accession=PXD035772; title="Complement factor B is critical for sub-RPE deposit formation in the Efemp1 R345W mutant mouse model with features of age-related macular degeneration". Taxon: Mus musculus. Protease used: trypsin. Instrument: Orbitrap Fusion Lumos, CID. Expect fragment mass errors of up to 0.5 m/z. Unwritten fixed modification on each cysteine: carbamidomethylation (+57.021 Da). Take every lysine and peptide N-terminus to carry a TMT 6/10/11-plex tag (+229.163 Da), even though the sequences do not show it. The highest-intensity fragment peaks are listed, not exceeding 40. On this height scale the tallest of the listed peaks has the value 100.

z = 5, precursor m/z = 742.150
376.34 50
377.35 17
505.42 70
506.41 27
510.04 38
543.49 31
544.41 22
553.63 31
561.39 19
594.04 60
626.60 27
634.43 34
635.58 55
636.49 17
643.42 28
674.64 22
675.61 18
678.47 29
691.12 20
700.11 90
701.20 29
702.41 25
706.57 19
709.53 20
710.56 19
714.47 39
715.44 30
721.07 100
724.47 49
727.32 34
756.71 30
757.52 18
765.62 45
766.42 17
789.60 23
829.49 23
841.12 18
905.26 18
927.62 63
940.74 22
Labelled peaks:
- y1 +K, 376.34
- y2 +E, 505.42
- y3 +E, 634.43
- y7^2, 510.04
- y10^2 +NQS, 674.64
- y12^2 +TE, 789.60
- b4, 643.42
- b5 +A, 714.47
- b6 +D, 829.49
- y1+i, 377.35
- y2+i, 506.41
Assignment: QADVADQQTTELPAEN(deam)GETENQSPASEEEK via the M+2 peak (prob. 65%); or QADVADQQTTELPAENGETEN(deam)QSPASEEEK via the M+2 peak (prob. 15%)